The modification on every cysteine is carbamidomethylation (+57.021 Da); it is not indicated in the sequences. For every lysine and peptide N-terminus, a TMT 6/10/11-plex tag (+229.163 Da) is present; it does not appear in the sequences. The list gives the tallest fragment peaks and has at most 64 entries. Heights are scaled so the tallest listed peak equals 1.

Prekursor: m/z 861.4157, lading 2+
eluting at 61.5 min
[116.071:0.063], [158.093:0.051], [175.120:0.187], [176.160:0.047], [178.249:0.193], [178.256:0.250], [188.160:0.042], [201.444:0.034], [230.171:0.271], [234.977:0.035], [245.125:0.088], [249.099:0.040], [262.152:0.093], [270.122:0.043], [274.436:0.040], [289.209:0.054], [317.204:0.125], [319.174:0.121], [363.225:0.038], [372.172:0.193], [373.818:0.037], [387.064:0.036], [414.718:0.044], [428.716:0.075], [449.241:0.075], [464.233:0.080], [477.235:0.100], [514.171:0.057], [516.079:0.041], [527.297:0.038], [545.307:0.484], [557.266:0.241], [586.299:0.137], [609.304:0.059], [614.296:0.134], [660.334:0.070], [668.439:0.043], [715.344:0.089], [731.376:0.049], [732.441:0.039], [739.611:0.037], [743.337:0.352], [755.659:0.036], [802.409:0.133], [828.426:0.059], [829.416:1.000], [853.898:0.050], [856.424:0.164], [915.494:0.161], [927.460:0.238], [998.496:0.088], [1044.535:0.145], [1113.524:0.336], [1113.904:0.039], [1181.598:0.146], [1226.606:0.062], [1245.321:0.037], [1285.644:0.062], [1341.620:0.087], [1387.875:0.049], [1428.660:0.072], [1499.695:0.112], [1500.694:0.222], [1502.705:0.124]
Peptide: SCHEIAADLSM(ox)SR
Assignment confidence: 99%
Could also be: -
Modifications: oxidation on M11; Chemical formula: C66[13C]4H117N20[15N]O25S2; Matched intensity: 69%; Bond coverage: 11 of 12; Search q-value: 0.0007; Protein: Transcriptional regulatory protein (Dhaf_1239, B8G181); Protein positions: 179-191; Species: Desulfitobacterium hafniense
Fragment assignments:
[116.071:0.063] [?], [158.093:0.051] [y1-NH3], [175.120:0.187] [y1], [176.160:0.047] [?], [178.249:0.193] [?], [178.256:0.250] [?], [188.160:0.042] [?], [201.444:0.034] [?], [230.171:0.271] [cleaved tag], [234.977:0.035] [?], [245.125:0.088] [y2-NH3], [249.099:0.040] [?], [262.152:0.093] [y2], [270.122:0.043] [?], [274.436:0.040] [?], [289.209:0.054] [a1], [317.204:0.125] [b1], [319.174:0.121] [?], [363.225:0.038] [?], [372.172:0.193] [?], [373.818:0.037] [?], [387.064:0.036] [?], [414.718:0.044] [?], [428.716:0.075] [?], [449.241:0.075] [a2], [464.233:0.080] [b6++], [477.235:0.100] [b2], [514.171:0.057] [?], [516.079:0.041] [?], [527.297:0.038] [?], [545.307:0.484] [y5-CH4SO], [557.266:0.241] [b8++], [586.299:0.137] [a3], [609.304:0.059] [y5], [614.296:0.134] [b3], [660.334:0.070] [y6-CH4SO], [668.439:0.043] [?], [715.344:0.089] [a4], [731.376:0.049] [y7-CH4SO], [732.441:0.039] [?], [739.611:0.037] [?], [743.337:0.352] [b4], [755.659:0.036] [?], [802.409:0.133] [y8-CH4SO], [828.426:0.059] [a5], [829.416:1.000] [precursor-CH4SO++], [853.898:0.050] [?], [856.424:0.164] [b5], [915.494:0.161] [y9-CH4SO], [927.460:0.238] [b6], [998.496:0.088] [b7], [1044.535:0.145] [y10-CH4SO], [1113.524:0.336] [b8], [1113.904:0.039] [?], [1181.598:0.146] [y11-CH4SO], [1226.606:0.062] [b9], [1245.321:0.037] [?], [1285.644:0.062] [?], [1341.620:0.087] [y12-CH4SO], [1387.875:0.049] [?], [1428.660:0.072] [?], [1499.695:0.112] [?], [1500.694:0.222] [?], [1502.705:0.124] [?]

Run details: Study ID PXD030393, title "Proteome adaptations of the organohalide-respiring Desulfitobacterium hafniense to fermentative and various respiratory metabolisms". Source species: Desulfitobacterium hafniense DCB-2. Sample conditions: strain: DCB-2; material: cells; extract: OFF-Gel peptide fraction; fraction: 04. Proteins were subjected to digestion with trypsin. Instrument = Orbitrap Fusion Lumos; fragmentation = HCD.